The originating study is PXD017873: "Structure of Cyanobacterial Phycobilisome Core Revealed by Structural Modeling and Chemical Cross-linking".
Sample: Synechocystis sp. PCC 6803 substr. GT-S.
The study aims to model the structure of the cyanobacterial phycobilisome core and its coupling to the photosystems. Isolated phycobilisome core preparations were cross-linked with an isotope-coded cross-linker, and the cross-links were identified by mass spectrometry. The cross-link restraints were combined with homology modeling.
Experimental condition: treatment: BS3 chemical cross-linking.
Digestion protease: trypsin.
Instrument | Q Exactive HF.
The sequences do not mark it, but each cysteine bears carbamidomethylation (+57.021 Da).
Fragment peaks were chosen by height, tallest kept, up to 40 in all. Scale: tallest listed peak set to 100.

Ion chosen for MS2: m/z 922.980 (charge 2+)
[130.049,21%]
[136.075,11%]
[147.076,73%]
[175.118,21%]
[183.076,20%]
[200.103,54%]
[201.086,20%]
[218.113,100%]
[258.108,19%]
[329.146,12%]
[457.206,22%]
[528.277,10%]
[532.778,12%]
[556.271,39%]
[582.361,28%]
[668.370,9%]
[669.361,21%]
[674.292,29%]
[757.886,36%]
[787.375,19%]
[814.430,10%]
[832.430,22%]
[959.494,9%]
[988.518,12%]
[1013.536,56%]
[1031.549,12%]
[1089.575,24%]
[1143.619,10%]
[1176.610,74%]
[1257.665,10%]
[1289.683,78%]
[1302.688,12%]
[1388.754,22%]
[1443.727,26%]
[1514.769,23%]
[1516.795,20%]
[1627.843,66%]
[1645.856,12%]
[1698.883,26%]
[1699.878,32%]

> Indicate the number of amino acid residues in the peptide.
Length: 17 residues.

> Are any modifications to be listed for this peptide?
Negative.

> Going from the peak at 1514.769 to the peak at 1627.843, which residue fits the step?
Subtraction gives 113.074, which matches the residue mass of leucine or isoleucine (L/I) (113.084).

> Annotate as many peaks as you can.
y1 +Q (147.076); y2 +A (218.113); y8 (832.430); y9 +R (988.518); y10 +T (1089.575); y11 +S (1176.610); y12 +L (1289.683); y13 +V (1388.754); y14 +Q (1516.795); y15 +E (1645.856); b2 +AQ (200.103); b3 +E (329.146); b4 +Q (457.206); b5 +V (556.271); b6 +L (669.361); b9 +STR (1013.536); b11 +PF (1257.665); b13 +AD (1443.727); b14 +A (1514.769); b14++ (757.886); b15 +L (1627.843); b15++ (814.430); b16 +A (1698.883); y1-NH3 (130.049); y2-NH3 (201.086); b2-NH3 (183.076); a5 (528.277); int(QE) (258.108); b16 M+1 (1699.878)

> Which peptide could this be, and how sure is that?
#1 AQEQVLSTRPFADALAQ (prob. 99%)